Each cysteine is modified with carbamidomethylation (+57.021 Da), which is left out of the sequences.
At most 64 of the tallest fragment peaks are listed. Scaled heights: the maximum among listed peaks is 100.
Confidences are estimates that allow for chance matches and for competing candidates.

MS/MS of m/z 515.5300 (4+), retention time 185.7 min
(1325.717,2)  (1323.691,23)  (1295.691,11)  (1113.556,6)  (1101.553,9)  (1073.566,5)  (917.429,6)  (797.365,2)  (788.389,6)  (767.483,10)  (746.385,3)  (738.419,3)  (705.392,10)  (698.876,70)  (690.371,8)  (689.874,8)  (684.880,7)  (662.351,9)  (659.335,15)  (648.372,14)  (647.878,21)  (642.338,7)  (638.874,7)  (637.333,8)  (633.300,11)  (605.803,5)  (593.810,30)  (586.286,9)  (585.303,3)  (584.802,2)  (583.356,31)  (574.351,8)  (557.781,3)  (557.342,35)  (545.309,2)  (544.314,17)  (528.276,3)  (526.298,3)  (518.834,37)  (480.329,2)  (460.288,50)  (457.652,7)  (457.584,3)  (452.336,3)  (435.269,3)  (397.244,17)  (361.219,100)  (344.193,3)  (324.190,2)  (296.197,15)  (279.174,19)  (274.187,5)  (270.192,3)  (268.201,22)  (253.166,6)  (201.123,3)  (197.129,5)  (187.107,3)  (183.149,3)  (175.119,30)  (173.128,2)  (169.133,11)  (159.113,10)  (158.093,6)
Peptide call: (+42.01)-M(+15.99)LVTFDEELRPLPVSVR
Probability correct: 0.99
Mods: acetylation on the N-terminus and oxidation on M1 | Chemical formula: C92H151N23O28S | Calculated mass: 2058.0820 Da | Protein: 26S proteasome non-ATPase regulatory subunit 2 (PSMD2, Q13200) | Protein's organism: Homo sapiens | Measured neutral mass: 2058.091 Da
Labelled peaks:
- y1-NH3, 158.093
- internal VS-CO, 159.113
- internal PV-CO, 169.133
- internal VT-CO, 173.128
- y1, 175.119
- internal VS, 187.107
- internal PV, 197.129
- internal VT, 201.123
- internal LR, 270.192
- y2, 274.187
- y5++, 279.174
- y3-NH3, 344.193
- y3, 361.219
- internal LPVS, 397.244
- y4, 460.288
- internal LRPL, 480.329
- y9++, 518.834
- internal EELR, 528.276
- y5, 557.342
- y10-H2O++, 574.351
- y10++, 583.356
- y11-H2O++, 638.874
- y11++, 647.878
- y12++, 705.392
- y7, 767.483

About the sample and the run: Sample: Homo sapiens. Sample conditions: strain: U2OS; material: whole cell lysate; method: SILAC (light vs heavy arginine), Q Exactive Top10 DDA. enzyme=trypsin. Fragmentation by HCD.